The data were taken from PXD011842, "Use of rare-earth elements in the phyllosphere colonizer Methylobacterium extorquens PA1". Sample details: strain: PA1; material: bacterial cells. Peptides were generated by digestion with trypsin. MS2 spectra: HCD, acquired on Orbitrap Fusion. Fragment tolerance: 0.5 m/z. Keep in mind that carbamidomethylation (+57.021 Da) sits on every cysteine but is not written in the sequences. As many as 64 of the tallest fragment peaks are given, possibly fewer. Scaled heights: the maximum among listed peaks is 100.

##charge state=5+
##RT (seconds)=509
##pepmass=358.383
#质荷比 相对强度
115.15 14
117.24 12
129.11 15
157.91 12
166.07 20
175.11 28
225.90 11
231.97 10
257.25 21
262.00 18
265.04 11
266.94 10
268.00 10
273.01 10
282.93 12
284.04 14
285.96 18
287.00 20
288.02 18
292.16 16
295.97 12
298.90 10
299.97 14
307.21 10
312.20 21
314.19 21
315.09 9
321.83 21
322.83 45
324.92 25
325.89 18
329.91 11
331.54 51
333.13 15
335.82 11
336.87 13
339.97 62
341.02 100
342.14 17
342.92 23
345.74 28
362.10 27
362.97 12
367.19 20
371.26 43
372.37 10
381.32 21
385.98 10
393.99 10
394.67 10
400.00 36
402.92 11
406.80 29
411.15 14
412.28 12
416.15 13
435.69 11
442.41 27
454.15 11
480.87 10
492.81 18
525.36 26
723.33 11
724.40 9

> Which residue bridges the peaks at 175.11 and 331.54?
The residue matching the gap of 156.43 is arginine (R), residue mass 156.10.

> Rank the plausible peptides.
AGSPDRPSHAAPPTDRR, probability 99%

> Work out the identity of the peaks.
129.11 is b2, 175.11 is y1, 322.83 is y5(2+), 331.54 is y2, 341.02 is y9(3+) or b7(2+), 371.26 is y6(2+), 442.41 is y8(2+)

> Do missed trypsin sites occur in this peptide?
1 missed, following R16.

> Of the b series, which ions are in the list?
b2.

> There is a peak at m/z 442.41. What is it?
m/z 442.41 is due to y8(2+), that is, the last 8 residues (AAPPTDRR), charge 2+.